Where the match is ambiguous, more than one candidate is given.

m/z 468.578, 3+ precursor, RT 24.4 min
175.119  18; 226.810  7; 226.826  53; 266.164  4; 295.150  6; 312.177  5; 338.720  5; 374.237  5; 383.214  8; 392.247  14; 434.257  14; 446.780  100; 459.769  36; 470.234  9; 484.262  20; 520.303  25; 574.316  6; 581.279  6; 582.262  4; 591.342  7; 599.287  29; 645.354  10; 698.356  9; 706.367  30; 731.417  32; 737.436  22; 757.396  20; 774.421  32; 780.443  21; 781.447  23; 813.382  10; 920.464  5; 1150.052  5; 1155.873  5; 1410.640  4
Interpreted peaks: 175.119 [y1], 312.177 [y2], 383.214 [y3], 484.262 [y4], 599.287 [y5], 698.356 [y6], 813.382 [y7], 392.247 [b1], 520.303 [b2], 591.342 [b3], 706.367 [b4], 920.464 [b6], 295.150 [y2-NH3], 581.279 [y5-H2O], 582.262 [y5-NH3], 574.316 [b3-NH3]
Interpretation: [+304.2071]-SQADVDTAHR (0.99)
Calculated monoisotopic mass: 1402.7125 Da | Intensity explained: 33% | Cleavages seen: 9 of 9 | Neutral mass: 1402.712 Da

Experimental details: Peptides were produced with trypsin as the protease. Run on Orbitrap Fusion Lumos.